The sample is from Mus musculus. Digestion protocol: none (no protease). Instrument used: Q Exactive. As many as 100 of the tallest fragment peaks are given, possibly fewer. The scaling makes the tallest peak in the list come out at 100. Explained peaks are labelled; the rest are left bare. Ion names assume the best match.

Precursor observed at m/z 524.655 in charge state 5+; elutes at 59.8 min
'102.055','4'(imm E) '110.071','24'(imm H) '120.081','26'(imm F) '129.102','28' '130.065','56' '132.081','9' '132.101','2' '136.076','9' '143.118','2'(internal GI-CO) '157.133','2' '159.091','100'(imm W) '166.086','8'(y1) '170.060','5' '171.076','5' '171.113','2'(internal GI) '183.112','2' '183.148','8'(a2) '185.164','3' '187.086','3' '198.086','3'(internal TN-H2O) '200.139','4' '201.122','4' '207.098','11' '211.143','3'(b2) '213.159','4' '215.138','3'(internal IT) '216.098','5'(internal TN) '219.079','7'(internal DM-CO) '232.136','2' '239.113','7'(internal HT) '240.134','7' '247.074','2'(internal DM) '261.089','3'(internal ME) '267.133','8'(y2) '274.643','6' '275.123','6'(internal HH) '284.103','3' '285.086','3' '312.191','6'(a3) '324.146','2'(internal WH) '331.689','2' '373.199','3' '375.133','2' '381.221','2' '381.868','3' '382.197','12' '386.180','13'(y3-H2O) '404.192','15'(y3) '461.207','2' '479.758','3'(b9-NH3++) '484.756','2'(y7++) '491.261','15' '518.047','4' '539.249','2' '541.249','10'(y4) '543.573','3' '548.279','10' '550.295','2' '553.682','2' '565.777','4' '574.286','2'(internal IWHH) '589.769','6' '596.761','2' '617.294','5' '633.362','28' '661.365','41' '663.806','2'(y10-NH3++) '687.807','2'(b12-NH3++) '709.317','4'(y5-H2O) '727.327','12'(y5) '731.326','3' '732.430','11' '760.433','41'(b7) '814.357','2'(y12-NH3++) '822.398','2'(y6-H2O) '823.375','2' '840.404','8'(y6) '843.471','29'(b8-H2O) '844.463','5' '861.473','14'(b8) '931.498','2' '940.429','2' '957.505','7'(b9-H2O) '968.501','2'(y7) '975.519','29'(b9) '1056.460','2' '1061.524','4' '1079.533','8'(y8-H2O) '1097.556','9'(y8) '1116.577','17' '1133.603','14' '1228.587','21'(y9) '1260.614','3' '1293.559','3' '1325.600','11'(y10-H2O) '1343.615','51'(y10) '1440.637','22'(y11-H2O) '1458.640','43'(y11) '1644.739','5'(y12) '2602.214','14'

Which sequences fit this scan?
{"PIEHGIITNWDDMEKIWHHTF": "almost certain"}

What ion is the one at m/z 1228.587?
m/z 1228.587 is y9: the last 9 residues (MEKIWHHTF), charge 1+.

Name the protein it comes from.
Actin, alpha skeletal muscle (Acta1, P68134), residues 72 to 92; it is shared, with other genes numbering 1.

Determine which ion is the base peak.
m/z 159.091 is due to imm W, that is, the immonium ion of tryptophan.